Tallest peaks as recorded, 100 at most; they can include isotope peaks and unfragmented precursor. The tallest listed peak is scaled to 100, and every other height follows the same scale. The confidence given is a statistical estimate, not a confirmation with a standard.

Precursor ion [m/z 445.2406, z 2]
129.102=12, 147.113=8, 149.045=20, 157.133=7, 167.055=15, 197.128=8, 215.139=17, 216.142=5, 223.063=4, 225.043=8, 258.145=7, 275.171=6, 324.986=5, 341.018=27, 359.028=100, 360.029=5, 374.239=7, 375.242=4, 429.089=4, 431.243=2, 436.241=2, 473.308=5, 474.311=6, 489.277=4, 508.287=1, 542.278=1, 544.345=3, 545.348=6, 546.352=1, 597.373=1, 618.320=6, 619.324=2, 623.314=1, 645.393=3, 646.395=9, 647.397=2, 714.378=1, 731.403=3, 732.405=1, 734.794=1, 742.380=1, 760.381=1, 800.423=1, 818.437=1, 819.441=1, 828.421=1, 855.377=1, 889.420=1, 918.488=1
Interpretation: ASQEAKQK
Estimated confidence: 90%
Mods: none; Chemical formula: C36H64N12O14; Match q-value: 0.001; Organism: Homo sapiens
Ions assigned:
y1	147.113
y2	275.171
y6	731.403
y7	818.437
y1-H2O	129.102
y2-NH3	258.145
y6-NH3	714.378
y7-H2O	800.423
y6 isotope	732.405
y7 isotope	819.441

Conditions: The biological source of the sample is Homo sapiens. The sample: strain: MDA-MB-231; material: cell lysate; extract: RNA pull-down with biotinylated antisense probe, on-bead tryptic digest. Proteins were proteolysed with trypsin. How were the spectra acquired? On Orbitrap Exploris 480, using HCD.